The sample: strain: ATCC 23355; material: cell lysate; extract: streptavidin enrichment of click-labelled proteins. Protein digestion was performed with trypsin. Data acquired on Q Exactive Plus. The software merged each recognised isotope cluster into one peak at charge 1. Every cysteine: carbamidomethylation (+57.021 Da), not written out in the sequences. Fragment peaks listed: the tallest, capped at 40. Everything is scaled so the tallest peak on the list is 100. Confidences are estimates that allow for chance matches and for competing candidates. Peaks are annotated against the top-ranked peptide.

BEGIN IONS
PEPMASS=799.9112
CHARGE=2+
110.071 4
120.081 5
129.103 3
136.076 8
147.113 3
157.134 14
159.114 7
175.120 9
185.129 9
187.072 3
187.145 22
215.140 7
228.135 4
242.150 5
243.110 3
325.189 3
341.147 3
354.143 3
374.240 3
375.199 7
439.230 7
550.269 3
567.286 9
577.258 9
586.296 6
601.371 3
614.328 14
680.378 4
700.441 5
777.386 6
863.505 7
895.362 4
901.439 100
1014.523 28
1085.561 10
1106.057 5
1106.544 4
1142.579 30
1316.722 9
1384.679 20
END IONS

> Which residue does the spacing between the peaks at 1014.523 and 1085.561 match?
The gap equals 71.038 and corresponds to alanine (A), which has a residue mass of 71.037.

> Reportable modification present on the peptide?
No modification to report.

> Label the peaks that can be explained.
y1 at 175.120 | y3 at 375.199 | y5 at 577.258 | y8 at 901.439 | y9 at 1014.523 | y10 at 1085.561 | y11 at 1142.579 | y14 at 1384.679 | b2 at 215.140 | b5-H2O at 439.230 | b7-H2O at 567.286 | b8-H2O at 680.378 | a2 at 187.145 | int AL-CO at 157.134 | int AL at 185.129 | int DA at 187.072 | int NI at 228.135 | int GAL at 242.150 | int GGQ at 243.110 | int LPN at 325.189

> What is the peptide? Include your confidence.
1) TIGGQGALPNISDAER, 0.99

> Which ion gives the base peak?
The m/z 901.439 peak is y8, meaning the last 8 residues (PNISDAER), charge 1+.

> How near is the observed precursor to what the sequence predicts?
Since the calculated m/z is 799.9103, the error works out to +1.2 ppm.